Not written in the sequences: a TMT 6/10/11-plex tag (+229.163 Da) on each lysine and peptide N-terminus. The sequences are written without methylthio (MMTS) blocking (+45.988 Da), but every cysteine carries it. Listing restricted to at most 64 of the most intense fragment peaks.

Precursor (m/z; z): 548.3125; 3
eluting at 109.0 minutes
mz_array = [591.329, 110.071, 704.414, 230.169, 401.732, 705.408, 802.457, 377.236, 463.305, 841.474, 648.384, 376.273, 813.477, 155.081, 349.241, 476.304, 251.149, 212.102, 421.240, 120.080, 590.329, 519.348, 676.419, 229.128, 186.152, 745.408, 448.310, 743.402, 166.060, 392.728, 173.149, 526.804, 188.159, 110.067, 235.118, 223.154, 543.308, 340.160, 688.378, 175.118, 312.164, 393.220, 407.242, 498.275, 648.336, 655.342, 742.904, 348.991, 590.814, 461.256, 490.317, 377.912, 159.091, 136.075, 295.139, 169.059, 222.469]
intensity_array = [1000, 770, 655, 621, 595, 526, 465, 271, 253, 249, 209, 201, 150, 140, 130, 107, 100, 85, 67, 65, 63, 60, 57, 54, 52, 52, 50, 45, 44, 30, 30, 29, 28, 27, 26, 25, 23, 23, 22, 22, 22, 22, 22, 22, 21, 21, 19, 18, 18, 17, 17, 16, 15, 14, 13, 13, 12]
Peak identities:
376.273	y1 +K
463.305	y2 +S
648.384	y4 +GQ
705.408	y5 +G
802.457	y6 +P
401.732	y6++
526.804	y8++ +LH
377.236	b1 +F
476.304	b2 +V
591.329	b3 +D
704.414	b4 +L
841.474	b5 +H
421.240	b5++
498.275	b7++ +PG
590.814	b9++ +GQ
223.154	y2-H2O++
688.378	y5-NH3
392.728	y6-H2O++
393.220	y6-NH3++
461.256	y7-H2O++
349.241	a1
448.310	a2
676.419	a4
813.477	a5
155.081	internal PG
212.102	internal PGG
235.118	internal HP
251.149	internal LH
340.160	internal PGGQ
110.071	immonium H
120.080	immonium F
230.169	intact tag
Matches:
1. FVDLHPGGQSK: 0.99
Modified residues: only the fixed ones
Formula: C69[13C]8H121N17[15N]2O20
Theoretical neutral mass: 1641.9244 Da
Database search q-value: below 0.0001
Protein match: Sulfite oxidase, mitochondrial (Suox, Q07116)
Position in protein: 115-125
Order taken from the database: G8-Q9

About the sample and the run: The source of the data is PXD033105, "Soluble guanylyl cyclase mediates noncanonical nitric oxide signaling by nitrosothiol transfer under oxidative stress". The study's record names Mus musculus and Rattus norvegicus. Proteins digested with trypsin, TMT 10-plex labelled, pooled, high-pH RP fractionated; biotinylated (formerly S-nitrosated) peptides enriched by avidin affinity; nano-LC C18 on Orbitrap, data-dependent CID MS/MS. Digest: trypsin. Data acquired on Q Exactive HF.